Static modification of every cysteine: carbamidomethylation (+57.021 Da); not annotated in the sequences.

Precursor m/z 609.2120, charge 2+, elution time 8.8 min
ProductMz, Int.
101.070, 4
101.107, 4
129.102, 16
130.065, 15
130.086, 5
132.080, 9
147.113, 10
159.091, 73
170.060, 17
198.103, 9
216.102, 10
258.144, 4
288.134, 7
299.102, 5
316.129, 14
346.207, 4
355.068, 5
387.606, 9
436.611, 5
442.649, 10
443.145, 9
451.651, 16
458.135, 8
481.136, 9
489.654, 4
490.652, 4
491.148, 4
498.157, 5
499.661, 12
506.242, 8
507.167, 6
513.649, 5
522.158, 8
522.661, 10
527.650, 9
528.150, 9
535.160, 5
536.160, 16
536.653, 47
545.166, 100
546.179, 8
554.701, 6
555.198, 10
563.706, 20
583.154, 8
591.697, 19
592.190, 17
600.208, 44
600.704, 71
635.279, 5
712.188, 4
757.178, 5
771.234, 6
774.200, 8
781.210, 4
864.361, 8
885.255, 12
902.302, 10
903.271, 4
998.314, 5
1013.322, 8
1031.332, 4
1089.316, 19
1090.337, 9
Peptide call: WENDECAQK and a calcium ion in place of two protons (+37.947 Da), position not fixed by the fragments
Reliability: fairly high, 90%
Labelled peaks:
ion	m/z
y1	147.113
y3	346.207
y4	506.242
y5	635.279
y7	902.302
y7++	451.651
y8	1031.332
b2	316.129
b4	583.154
b5	712.188
y1-H2O	129.102
y1-NH3	130.086
y2-NH3	258.144
y6-NH3	771.234
y7-NH3	885.255
y7-H2O++	442.649
y7-NH3++	443.145
y8-H2O	1013.322
y8-H2O++	507.167
a2	288.134
precursor-H2O++	600.208
precursor-NH3++	600.704
immonium Q	101.070
immonium K	101.107
immonium W	159.091

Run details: The digest was prepared with trypsin. Instrument used: Orbitrap Exploris 480.